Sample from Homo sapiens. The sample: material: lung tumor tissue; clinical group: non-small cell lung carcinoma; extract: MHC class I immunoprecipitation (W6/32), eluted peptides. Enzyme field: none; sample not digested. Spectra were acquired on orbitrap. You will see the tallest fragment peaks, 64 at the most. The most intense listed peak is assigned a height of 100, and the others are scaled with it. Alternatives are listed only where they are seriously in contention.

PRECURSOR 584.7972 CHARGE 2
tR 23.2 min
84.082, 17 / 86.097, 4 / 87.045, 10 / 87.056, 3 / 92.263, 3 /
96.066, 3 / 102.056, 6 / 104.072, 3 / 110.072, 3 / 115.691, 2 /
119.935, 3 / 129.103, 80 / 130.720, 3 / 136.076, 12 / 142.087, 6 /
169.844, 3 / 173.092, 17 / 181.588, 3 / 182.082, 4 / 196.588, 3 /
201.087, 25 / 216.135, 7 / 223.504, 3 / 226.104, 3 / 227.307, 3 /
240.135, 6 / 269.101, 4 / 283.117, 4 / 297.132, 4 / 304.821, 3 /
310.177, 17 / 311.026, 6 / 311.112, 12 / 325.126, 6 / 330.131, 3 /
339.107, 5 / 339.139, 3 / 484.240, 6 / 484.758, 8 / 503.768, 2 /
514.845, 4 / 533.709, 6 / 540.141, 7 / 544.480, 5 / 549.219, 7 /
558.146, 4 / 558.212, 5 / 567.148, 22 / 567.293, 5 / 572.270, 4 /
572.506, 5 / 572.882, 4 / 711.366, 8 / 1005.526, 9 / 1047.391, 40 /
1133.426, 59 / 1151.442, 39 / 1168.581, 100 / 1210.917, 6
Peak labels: {"84.082": "imm(K-NH3)", "86.097": "imm(L/I)", "87.056": "imm(N)", "102.056": "imm(E)", "136.076": "imm(Y)", "173.092": "a2", "182.082": "y1", "201.087": "b2", "310.177": "y2", "330.131": "b3", "484.240": "y4", "484.758": "y8++", "572.270": "b5", "711.366": "y6", "1168.581": "parent"}
Candidate peptides:
#1 AEEKNISSKY 0.99
Calculated mass: 1167.5772 Da; From protein: Myosin-11 (MYH11, P35749); Location: 1458-1467; Order not shown by the fragments: A1-E2